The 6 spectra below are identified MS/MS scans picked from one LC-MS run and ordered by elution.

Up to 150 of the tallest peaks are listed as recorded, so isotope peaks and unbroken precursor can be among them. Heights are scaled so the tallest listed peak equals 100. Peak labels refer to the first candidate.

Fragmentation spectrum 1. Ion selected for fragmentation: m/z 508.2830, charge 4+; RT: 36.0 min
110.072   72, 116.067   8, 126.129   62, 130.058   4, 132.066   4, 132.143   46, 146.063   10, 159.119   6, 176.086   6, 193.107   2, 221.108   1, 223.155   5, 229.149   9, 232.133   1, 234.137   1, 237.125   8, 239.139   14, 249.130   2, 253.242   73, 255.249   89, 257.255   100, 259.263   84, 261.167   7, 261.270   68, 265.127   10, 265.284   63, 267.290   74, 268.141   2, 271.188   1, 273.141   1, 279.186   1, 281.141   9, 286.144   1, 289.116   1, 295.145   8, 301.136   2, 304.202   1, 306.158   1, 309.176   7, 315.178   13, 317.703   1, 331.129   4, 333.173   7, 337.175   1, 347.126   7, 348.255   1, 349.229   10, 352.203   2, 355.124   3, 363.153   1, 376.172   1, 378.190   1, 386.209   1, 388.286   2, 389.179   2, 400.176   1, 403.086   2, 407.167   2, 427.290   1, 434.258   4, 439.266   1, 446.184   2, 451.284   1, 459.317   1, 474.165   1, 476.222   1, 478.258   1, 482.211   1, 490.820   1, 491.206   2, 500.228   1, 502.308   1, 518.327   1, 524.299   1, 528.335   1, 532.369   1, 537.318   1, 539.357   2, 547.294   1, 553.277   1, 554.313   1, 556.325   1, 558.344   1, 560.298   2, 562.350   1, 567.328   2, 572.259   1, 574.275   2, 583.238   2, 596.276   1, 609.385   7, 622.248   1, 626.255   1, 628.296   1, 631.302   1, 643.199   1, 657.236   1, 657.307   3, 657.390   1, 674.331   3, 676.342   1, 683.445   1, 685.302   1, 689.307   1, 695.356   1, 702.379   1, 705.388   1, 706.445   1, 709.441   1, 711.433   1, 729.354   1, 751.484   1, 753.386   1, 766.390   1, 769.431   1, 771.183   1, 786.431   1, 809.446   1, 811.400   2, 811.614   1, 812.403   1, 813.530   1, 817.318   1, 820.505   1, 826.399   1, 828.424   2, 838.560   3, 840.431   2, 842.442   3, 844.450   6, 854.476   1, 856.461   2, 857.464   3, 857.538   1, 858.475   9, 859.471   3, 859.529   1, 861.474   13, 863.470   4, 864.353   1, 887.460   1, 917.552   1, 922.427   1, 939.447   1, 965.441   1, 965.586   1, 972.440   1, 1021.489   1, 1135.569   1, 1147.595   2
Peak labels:
y(4): 560.30
y(5) +N: 674.33
y(6) +H: 811.40
y(7) +Q: 939.45
b(1) +[TMTpro]-E: 434.26
b(8) 2+: 809.45
y(5)-NH3: 657.31
y(7)-NH3: 922.43
y(9)-NH3 2+: 574.28
a(2): 838.56
immonium H: 110.07
reporter: 126.13
reporter: 132.14
y(6) isotope: 812.40
Interpretation: [TMTpro]-EK[TMTpro]PQQHNFTHR - highly likely, 90%
Molecular formula: C77[13C]14H142N24[15N]4O24

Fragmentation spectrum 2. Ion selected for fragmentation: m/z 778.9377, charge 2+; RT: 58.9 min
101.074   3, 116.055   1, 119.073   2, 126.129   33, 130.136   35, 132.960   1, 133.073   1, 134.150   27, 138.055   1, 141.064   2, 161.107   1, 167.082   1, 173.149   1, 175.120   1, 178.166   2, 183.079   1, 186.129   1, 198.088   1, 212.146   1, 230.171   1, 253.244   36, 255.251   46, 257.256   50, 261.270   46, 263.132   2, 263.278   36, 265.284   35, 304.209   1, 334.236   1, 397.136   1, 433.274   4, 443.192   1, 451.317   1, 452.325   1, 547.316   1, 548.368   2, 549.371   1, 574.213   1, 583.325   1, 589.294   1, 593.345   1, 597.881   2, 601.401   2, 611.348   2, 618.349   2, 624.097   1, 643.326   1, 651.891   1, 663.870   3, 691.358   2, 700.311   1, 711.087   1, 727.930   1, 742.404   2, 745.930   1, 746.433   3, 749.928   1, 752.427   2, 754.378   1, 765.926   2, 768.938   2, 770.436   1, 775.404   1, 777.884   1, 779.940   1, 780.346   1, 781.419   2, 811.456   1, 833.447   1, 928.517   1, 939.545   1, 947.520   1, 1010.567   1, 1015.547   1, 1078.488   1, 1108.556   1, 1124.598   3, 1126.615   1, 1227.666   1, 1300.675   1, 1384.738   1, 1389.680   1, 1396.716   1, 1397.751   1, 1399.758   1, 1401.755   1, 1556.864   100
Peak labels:
y(1) +K[TMTpro]: 451.32
y(2) +C[Carbamidomethyl]: 611.35
y(4) +SL: 811.46
y(6) +AQ: 1010.57
y(8) +GG: 1124.60
b(1) +[TMTpro]-Q: 433.27
b(3) +GG: 547.32
b(4) +A: 618.35
b(6) +QS: 833.45
b(7)-H2O: 928.52
precursor: 1556.86
reporter: 126.13
reporter: 130.14
reporter: 134.15
Interpretation: [TMTpro]-QGGAQSLC[Carbamidomethyl]K[TMTpro] - highly likely, 90%
Molecular formula: C53[13C]14H115N15[15N]4O20S

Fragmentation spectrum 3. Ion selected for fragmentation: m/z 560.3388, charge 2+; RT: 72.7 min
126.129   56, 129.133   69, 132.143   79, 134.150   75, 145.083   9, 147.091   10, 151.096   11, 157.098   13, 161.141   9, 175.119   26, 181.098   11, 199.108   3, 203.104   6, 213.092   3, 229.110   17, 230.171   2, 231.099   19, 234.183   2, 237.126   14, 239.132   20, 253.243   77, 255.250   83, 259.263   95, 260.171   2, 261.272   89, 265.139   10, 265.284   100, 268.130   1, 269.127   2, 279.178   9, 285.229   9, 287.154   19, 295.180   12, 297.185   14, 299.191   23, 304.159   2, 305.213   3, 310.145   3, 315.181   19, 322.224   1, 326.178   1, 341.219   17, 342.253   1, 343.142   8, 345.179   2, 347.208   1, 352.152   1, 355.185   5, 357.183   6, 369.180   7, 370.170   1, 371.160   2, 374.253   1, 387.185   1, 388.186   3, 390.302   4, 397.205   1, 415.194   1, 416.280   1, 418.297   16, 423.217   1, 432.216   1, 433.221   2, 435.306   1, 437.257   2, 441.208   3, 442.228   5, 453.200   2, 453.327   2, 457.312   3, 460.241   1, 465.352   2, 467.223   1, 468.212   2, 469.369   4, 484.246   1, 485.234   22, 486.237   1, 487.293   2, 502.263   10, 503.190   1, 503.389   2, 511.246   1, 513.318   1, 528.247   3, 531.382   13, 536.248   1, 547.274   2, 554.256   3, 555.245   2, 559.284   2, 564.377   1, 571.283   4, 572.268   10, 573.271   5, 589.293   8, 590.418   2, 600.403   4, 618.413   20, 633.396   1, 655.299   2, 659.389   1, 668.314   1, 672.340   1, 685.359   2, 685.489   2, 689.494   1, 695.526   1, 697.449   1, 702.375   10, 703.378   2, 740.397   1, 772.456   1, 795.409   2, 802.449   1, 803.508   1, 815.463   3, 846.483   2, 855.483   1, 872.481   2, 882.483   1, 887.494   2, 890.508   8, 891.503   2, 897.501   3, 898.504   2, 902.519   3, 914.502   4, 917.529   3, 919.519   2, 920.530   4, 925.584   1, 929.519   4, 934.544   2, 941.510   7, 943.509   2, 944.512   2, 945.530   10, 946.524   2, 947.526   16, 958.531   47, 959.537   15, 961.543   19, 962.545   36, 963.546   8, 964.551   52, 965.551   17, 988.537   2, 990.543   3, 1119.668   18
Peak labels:
y(1) +R: 175.12
y(2) +E: 304.16
y(4) +PT: 502.26
y(5) +S: 589.29
y(6) +L: 702.38
b(1) +[TMTpro]-L: 418.30
b(2) +L: 531.38
b(3) +S: 618.41
y(3)-NH3: 388.19
y(4)-H2O: 484.25
y(4)-NH3: 485.23
y(5)-H2O: 571.28
y(5)-NH3: 572.27
y(6)-NH3: 685.36
b(3)-H2O: 600.40
b(4)-H2O: 697.45
a(1): 390.30
a(2): 503.39
a(3): 590.42
precursor: 1119.67
cleaved tag: 305.21
reporter: 126.13
reporter: 129.13
reporter: 132.14
reporter: 134.15
y(4)-NH3 isotope: 486.24
y(5)-NH3 isotope: 573.27
y(6) isotope: 703.38
Interpretation: [TMTpro]-LLSPTER - highly likely, 90%
Molecular formula: C43[13C]7H87N11[15N]2O15

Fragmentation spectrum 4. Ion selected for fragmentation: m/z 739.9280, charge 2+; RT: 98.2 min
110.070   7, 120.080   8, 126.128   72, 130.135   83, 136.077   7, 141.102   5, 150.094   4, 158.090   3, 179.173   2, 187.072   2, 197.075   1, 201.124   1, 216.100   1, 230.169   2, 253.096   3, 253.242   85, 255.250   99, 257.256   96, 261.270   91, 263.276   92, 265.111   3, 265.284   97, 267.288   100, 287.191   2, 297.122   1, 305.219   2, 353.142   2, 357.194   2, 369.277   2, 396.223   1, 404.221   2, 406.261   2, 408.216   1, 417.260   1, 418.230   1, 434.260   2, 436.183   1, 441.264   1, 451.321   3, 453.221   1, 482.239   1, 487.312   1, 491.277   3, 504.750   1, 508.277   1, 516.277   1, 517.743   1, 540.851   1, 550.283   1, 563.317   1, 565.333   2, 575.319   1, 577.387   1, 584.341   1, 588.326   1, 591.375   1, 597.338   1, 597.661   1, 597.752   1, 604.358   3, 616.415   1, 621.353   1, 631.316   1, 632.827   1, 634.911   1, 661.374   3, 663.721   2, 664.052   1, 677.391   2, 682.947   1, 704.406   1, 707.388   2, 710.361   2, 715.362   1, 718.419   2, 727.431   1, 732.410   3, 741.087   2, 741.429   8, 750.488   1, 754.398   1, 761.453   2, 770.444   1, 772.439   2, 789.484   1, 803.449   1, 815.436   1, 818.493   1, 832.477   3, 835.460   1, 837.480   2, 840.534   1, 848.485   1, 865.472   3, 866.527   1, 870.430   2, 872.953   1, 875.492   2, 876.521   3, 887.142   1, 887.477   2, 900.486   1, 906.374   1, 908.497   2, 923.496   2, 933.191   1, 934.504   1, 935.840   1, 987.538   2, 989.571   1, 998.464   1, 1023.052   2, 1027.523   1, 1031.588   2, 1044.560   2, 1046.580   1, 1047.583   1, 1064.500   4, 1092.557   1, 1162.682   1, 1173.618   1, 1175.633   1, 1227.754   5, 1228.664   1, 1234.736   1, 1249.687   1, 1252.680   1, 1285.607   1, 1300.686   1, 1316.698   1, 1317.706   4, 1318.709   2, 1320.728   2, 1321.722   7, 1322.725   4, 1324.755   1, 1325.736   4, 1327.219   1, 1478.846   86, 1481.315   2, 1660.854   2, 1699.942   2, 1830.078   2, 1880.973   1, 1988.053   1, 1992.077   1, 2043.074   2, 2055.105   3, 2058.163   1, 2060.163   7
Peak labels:
y(1) +K[TMTpro]: 451.32
y(3) +FY: 761.45
y(5) +GG: 875.49
b(1) +[TMTpro]-E: 434.26
b(2) +G: 491.28
b(3) +I: 604.36
b(4) +G: 661.37
b(5) +G: 718.42
b(6) +F: 865.47
a(1): 406.26
a(6): 837.48
precursor: 1478.85
immonium F: 120.08
immonium Y: 136.08
reporter: 126.13
reporter: 130.14
Interpretation: [TMTpro]-EGIGGFYK[TMTpro] - highly likely, 90%
Molecular formula: C57[13C]14H109N11[15N]4O18

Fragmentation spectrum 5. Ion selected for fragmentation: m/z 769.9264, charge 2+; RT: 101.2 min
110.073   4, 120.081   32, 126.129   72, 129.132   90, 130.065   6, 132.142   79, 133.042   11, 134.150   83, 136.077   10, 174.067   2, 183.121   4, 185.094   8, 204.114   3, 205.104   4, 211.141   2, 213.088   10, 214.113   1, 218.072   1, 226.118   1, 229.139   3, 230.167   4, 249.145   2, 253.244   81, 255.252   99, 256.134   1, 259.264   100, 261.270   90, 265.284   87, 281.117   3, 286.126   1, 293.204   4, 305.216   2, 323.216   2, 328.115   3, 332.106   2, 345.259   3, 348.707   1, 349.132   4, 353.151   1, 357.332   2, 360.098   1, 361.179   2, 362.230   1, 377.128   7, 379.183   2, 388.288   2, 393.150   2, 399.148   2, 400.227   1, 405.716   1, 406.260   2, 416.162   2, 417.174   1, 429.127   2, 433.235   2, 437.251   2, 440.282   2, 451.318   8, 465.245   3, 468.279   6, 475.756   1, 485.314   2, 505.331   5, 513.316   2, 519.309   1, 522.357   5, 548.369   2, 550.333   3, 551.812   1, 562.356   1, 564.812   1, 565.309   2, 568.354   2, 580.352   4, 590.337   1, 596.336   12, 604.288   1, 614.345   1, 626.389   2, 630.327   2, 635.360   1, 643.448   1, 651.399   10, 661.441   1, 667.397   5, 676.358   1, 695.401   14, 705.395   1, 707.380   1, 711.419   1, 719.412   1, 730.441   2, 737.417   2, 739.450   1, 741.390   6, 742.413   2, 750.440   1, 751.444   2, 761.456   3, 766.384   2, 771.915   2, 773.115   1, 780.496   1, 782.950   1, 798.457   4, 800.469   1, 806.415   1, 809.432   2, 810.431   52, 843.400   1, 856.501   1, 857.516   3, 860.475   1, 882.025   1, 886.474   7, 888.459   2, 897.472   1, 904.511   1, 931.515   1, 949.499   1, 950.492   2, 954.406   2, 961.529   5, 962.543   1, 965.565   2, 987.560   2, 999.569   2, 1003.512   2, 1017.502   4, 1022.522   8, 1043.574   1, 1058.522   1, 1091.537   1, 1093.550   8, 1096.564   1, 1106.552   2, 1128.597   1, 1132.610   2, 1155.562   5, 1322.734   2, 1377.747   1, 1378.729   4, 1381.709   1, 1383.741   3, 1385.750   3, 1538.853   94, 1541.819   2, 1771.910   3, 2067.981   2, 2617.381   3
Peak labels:
y(1) +K[TMTpro]: 451.32
y(2) +A: 522.36
y(3) +E: 651.40
y(5) +YF: 961.53
b(1) +[TMTpro]-C[Carbamidomethyl]: 465.25
b(3) +IY: 741.39
b(4) +F: 888.46
b(5) +E: 1017.50
y(2)-NH3: 505.33
a(1): 437.25
a(2): 550.33
precursor: 1538.85
immonium F: 120.08
immonium C(cam): 133.04
immonium Y: 136.08
cleaved tag: 305.22
reporter: 126.13
reporter: 129.13
reporter: 132.14
reporter: 134.15
Interpretation: [TMTpro]-C[Carbamidomethyl]IYFEAK[TMTpro] - highly likely, 90%
Molecular formula: C59[13C]14H113N11[15N]4O18S

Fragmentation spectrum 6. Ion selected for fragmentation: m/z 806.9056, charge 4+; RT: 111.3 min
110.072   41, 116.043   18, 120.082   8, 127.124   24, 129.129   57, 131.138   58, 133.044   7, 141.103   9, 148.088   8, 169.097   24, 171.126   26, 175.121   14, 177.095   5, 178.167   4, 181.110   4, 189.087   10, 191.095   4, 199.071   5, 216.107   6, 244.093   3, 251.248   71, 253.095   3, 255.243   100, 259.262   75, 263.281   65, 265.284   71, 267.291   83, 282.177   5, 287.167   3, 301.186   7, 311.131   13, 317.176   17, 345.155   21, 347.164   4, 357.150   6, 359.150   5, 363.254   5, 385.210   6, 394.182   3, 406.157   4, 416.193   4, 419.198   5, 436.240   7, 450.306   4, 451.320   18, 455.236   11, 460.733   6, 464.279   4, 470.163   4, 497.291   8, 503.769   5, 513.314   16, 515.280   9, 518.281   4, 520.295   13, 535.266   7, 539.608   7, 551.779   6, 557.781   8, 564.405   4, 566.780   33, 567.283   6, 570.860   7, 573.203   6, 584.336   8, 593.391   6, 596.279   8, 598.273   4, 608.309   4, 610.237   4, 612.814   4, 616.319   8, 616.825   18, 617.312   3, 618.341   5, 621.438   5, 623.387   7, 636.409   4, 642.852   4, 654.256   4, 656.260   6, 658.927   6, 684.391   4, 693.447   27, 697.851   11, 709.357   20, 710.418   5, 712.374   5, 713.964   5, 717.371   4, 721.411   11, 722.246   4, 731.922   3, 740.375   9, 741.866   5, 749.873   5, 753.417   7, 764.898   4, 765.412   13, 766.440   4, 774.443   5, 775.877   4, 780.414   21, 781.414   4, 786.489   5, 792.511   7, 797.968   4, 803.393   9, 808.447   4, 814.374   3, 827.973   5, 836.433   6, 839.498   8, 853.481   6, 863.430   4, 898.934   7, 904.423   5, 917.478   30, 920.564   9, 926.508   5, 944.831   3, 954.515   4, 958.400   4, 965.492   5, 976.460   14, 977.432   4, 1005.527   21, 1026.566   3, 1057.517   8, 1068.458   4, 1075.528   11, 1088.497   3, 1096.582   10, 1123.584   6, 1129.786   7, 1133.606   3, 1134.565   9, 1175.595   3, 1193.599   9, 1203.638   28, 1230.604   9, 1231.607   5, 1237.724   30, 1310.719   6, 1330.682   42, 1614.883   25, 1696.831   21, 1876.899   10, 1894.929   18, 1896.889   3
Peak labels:
y(1) +R: 175.12
y(5): 513.31
y(7) +HA: 721.41
y(8) +D: 836.43
y(13) 2+: 697.85
y(16) +SQS: 1696.83
y(18) +PT: 1894.93
y(21) 3+ +GVV: 717.37
b(2) +[TMTpro]-MC[Carbamidomethyl]: 596.28
b(3) +L: 709.36
b(4) +A: 780.41
b(5) +H: 917.48
b(7) +SA: 1075.53
b(8) 2+ +G: 566.78
b(9) 2+ +V: 616.32
b(10) +V: 1330.68
b(12) 2+ +PT: 764.90
y(18)-H2O: 1876.90
b(7)-H2O: 1057.52
b(8)-H2O 2+: 557.78
b(14)-H2O 2+: 863.43
int(VPTS): 385.21
immonium H: 110.07
immonium C(cam): 133.04
reporter: 127.12
reporter: 129.13
reporter: 131.14
b(8) 2+ isotope: 567.28
b(4) isotope: 781.41
Interpretation: [TMTpro]-MC[Carbamidomethyl]LAHSAGVVPTSQSLADMQDHAPAIGR - almost certain, 99%
Molecular formula: C129[13C]7H223N39[15N]2O43S3

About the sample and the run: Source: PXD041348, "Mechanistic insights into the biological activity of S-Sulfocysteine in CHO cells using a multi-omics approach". Sample: Cricetulus griseus. Conditions of this sample: run type: fraction series; strain: CHO-K1 GS; material: cells; extract: tryptic peptides, high pH reversed-phase fraction; fraction: fraction 3. Digestion enzyme: trypsin. MS/MS acquired on timsTOF Pro.